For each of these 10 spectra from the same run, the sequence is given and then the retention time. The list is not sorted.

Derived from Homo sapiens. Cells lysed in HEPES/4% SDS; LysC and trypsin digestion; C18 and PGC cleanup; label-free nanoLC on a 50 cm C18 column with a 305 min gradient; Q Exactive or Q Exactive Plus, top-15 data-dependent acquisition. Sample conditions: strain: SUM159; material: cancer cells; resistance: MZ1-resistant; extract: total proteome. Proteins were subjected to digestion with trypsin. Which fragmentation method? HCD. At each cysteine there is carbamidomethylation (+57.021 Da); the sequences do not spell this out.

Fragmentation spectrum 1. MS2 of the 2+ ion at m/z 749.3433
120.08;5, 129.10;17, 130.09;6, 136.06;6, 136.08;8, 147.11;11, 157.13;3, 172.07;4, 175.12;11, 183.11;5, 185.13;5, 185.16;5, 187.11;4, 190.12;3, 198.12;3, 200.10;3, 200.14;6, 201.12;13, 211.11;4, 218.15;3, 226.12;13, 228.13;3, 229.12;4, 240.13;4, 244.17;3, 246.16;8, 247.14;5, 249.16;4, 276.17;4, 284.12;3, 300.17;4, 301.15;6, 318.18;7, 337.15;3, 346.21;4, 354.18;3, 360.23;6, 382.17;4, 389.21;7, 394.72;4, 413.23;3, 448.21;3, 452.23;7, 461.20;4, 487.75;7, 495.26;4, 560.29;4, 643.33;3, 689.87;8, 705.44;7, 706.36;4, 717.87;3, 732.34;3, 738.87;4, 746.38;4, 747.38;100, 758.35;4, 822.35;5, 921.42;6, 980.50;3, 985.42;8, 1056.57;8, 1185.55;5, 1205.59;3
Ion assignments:
ion	m/z
a2	201.12
y1	175.12
imm Y	136.08
y7	985.42
y7-CH4SO	921.42
imm F	120.08
y6	822.35
y6-CH4SO	758.35
y2	276.17
y4	560.29
b2-H2O	211.11
b2	229.12
b5-H2O	495.26
b4-H2O	382.17
y5-CH4SO	643.33
y3	413.23
Putative IDs: {"EVGNLYDM[Oxidation]FHTR": "high, 99%"}
RT: 73.1 min

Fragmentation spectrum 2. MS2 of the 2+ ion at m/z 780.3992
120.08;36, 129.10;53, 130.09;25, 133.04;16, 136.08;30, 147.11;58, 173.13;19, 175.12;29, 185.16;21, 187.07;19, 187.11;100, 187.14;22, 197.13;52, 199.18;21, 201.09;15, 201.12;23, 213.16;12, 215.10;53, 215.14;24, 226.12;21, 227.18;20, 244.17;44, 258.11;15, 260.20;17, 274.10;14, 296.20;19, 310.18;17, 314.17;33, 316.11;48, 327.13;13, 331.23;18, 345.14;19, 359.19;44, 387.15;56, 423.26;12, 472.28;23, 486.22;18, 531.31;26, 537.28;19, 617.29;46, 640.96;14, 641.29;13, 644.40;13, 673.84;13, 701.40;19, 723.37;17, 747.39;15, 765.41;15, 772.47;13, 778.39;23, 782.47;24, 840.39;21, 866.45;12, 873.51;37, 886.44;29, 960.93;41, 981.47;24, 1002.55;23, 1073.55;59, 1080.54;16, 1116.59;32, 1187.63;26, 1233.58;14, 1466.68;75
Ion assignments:
ion	m/z
b2	187.11
y1	147.11
y1-H2O	129.10
y8	873.51
internal-IAE	314.17
y10	1116.59
y5	531.31
y11	1187.63
y1-NH3	130.09
y9	1002.55
b3-H2O	226.12
internal-NET	345.14
y3	331.23
y2	260.20
internal-GEA	258.11
internal-SGE	274.10
internal-NET-H2O	327.13
y6	644.40
Putative IDs: {"VSGEANETQIAEALK": "high, 99%"}
RT: 76.8 min

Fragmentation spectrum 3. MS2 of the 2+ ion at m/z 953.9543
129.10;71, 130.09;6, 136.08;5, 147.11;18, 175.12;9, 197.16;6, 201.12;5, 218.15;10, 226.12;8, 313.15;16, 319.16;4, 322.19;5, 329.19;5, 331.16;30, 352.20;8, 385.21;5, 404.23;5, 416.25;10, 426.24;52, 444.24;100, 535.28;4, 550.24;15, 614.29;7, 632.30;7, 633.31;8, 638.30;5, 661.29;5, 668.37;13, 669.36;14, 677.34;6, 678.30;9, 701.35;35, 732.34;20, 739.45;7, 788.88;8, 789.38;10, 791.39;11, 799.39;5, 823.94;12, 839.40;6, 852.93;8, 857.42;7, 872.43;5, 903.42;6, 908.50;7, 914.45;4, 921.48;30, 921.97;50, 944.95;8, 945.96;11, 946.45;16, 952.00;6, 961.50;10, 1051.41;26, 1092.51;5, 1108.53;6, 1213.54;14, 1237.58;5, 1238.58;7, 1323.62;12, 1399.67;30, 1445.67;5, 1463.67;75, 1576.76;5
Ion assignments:
ion	m/z
b4	444.24
y14	1463.67
y1-H2O	129.10
b4-H2O	426.24
y14-CH4SO	1399.67
b3	331.16
y14++	732.34
y1	147.11
b3-H2O	313.15
y6	550.24
y8	791.39
y10	961.50
a4	416.25
y15++ M+1	789.38
y7	678.30
parent-H2O++	944.95
y16++	852.93
y15++	788.88
y12 M+1	1238.58
y1-NH3	130.09
y11	1108.53
y15	1576.76
y12	1237.58
b7	799.39
y14-H2O	1445.67
y7-NH3	661.29
y3	319.16
Putative IDs: {"SDKLPEEM[Oxidation]GLLQGSSGDK": "high, 99%"}
RT: 58.8 min

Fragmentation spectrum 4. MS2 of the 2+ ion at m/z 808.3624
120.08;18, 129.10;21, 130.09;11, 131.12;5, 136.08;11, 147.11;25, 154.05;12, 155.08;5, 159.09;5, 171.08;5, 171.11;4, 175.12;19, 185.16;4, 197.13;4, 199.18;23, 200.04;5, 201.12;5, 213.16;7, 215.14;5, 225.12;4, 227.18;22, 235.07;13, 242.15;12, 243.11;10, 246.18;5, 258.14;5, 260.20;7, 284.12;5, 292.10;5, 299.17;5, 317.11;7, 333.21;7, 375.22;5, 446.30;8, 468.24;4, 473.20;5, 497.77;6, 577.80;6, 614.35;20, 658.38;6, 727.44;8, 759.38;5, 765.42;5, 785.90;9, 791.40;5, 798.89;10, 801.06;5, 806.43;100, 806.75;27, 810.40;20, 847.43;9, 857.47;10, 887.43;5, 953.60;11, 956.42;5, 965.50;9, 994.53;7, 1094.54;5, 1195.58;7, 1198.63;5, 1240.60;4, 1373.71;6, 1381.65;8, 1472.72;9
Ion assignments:
ion	m/z
y1	147.11
y1-H2O	129.10
imm F	120.08
b2	235.07
y1-NH3	130.09
y9	965.50
y13	1381.65
y2	260.20
y11	1195.58
b2-CH4SO	171.08
b3	292.10
y10	1094.54
y3	375.22
Putative IDs: {"SM[Oxidation]GETESGDAFLDLK": "high, 99%"}
RT: 99.4 min

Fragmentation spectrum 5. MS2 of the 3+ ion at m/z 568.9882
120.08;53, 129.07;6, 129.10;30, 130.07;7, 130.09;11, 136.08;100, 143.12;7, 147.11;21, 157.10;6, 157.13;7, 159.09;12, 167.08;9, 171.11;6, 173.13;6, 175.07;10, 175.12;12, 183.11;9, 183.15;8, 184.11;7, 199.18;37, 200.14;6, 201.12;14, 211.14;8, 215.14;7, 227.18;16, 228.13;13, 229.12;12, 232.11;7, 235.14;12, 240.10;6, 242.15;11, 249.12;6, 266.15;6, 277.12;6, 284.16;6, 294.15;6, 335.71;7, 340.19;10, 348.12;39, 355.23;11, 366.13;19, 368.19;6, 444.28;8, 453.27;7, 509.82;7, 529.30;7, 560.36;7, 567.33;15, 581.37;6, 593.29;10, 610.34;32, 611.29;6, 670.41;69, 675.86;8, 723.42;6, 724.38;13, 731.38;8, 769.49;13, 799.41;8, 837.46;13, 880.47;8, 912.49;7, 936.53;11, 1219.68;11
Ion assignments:
ion	m/z
imm Y	136.08
a2	199.18
y11++	610.34
y1-H2O	129.10
y1	147.11
b2	227.18
y7	837.46
y1-NH3	130.09
b3	355.23
y11	1219.68
y8	936.53
y12++	675.86
y13-NH3++	731.38
y5	560.36
internal-PSV-H2O	266.15
y6	723.42
internal-PSV	284.16
y3-NH3++	200.14
Putative IDs: {"LLQMPSVVNYSGLRK": "high, 99%"}
RT: 115.2 min

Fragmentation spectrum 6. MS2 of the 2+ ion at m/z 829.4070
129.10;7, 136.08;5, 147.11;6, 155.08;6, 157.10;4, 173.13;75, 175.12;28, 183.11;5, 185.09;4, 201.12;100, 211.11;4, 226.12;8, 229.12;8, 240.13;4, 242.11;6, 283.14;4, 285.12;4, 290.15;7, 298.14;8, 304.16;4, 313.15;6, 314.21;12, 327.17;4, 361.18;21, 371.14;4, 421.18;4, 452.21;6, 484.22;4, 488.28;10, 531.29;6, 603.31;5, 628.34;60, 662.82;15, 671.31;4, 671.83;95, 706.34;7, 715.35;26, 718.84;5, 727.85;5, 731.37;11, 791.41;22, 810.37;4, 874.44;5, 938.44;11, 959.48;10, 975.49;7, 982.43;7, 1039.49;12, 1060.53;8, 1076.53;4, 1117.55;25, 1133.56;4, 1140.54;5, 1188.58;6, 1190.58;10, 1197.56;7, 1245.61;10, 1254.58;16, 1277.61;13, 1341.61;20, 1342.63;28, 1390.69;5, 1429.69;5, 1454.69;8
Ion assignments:
ion	m/z
a2	201.12
y13++	671.83
y1	175.12
y14++	715.35
y10	1117.55
y13-H2O++	662.82
y6	731.37
y4	488.28
y8	959.48
y12	1245.61
b3-H2O	298.14
y9	1060.53
internal-PGA	226.12
b2	229.12
y14-H2O++	706.34
y11	1188.58
internal-PG	155.08
internal-SPG	242.11
b5-H2O	452.21
internal-SPGA	313.15
y5	603.31
y14	1429.69
internal-SP	185.09
b2-H2O	211.11
y2	304.16
internal-PGAG	283.14
internal-SP-CO	157.10
Putative IDs: {"EVSPGAGTEVQDALER": "high, 99%"}
RT: 84.3 min

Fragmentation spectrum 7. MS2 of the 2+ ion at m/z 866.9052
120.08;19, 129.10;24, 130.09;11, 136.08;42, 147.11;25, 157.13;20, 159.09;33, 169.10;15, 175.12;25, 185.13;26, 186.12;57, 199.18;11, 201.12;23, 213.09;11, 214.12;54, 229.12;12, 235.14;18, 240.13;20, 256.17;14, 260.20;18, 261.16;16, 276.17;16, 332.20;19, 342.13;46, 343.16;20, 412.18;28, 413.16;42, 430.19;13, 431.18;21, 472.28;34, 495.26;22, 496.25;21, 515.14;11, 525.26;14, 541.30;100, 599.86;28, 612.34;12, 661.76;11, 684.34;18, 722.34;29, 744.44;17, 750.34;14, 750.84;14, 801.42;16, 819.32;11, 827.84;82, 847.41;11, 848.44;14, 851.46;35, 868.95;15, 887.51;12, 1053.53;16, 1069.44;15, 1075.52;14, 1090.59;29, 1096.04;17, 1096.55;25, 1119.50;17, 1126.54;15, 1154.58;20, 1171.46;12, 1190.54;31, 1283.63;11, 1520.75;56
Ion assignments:
ion	m/z
a2	186.12
b2	214.12
b4-NH3	413.16
y4	472.28
y10	1190.54
b4-H2O	412.18
y1	147.11
y1-H2O	129.10
b3	343.16
y2	260.20
y9	1119.50
y10-CH4SO	1126.54
b5-H2O	525.26
b4	430.19
y1-NH3	130.09
Putative IDs: {"NVESIAEQM[Oxidation]ENPDLK": "high, 99%"}
RT: 66.4 min

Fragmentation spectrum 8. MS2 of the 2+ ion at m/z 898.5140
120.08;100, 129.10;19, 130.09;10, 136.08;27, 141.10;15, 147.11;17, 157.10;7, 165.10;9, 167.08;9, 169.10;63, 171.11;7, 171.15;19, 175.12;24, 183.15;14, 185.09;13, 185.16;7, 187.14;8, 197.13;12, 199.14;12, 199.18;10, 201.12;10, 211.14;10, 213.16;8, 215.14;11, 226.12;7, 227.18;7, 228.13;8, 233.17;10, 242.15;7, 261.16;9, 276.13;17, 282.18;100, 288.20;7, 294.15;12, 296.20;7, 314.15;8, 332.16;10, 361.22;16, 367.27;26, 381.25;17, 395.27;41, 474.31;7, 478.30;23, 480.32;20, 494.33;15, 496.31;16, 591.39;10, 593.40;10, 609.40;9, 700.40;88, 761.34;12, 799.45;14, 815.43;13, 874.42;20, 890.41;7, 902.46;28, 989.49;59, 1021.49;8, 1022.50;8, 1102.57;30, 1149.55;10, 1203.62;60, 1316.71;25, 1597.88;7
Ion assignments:
ion	m/z
internal-PAL	282.18
y6	700.40
y11	1203.62
y9	989.49
internal-PALI	395.27
y10	1102.57
y8	902.46
y12	1316.71
y1	175.12
b5	480.32
a2	171.15
internal-VPAL	381.25
internal-PALIT	496.31
y3	361.22
y15++	799.45
y7	815.43
b2	199.14
b6	593.40
internal-PALITL	609.40
y15	1597.88
y4	474.31
b3	296.20
Putative IDs: {"VVPALITLSSDPEISVR": "high, 99%"}
RT: 170.0 min

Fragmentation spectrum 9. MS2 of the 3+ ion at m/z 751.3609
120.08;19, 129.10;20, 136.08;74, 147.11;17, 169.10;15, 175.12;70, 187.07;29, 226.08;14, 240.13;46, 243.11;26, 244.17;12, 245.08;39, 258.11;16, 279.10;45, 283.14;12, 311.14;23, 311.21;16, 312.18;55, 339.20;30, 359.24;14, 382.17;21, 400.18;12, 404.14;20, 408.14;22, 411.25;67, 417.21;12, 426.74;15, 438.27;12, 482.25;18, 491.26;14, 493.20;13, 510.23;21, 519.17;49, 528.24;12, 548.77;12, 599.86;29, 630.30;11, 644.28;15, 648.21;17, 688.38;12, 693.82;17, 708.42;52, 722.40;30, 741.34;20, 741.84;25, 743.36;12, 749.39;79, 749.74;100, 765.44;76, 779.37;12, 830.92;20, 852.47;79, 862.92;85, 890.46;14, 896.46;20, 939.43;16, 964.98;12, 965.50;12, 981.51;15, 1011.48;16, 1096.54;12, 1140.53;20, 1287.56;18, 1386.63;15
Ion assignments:
ion	m/z
y16++	862.92
y1	175.12
internal-PAA	240.13
internal-PAAV	339.20
y6	722.40
b2	187.07
b4-H2O	382.17
b5-H2O	510.23
y10	1140.53
y16-CH4SO++	830.92
y8	896.46
y11	1287.56
y12++	693.82
y9	1011.48
y12	1386.63
y11++	644.28
y3	359.24
b10	965.50
b5	528.24
internal-PAAVV	438.27
y13++	743.36
b4	400.18
Putative IDs: {"EGVNQPAAVVM[Oxidation]EDSSPHEALR": "high, 99%"}
RT: 66.2 min

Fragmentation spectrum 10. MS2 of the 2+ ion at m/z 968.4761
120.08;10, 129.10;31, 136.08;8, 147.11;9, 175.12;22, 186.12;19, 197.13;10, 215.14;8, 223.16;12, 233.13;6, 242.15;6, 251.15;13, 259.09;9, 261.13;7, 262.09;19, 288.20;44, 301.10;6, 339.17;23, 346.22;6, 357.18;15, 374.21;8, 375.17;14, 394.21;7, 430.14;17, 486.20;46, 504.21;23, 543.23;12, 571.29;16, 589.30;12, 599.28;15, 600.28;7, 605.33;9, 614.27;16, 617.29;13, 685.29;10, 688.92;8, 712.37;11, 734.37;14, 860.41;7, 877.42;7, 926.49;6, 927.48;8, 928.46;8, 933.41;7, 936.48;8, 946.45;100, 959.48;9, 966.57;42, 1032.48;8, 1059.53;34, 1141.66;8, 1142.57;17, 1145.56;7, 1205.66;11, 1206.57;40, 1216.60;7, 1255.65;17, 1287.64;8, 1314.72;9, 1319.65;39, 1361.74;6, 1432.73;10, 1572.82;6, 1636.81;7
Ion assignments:
ion	m/z
y8	946.45
b4-H2O	486.20
y2	288.20
y10	1206.57
y11	1319.65
y9	1059.53
b3-H2O	339.17
b4	504.21
y1	175.12
internal-NM[Oxidation]	262.09
y10-CH4SO	1142.57
y11-CH4SO	1255.65
b3	357.18
b5-H2O	599.28
y6	734.37
internal-LNM[Oxidation]	375.17
b5	617.29
a5	589.30
b6-H2O	712.37
y12	1432.73
y5	605.33
a2	215.14
parent-CH4SO++	936.48
internal-M[Oxidation]II	374.21
b7	877.42
internal-M[Oxidation]I	261.13
internal-M[Oxidation]I-CO	233.13
Putative IDs: {"ELNM[Oxidation]IIM[Oxidation]LPDETTDLR": "high, 99%"}
RT: 162.5 min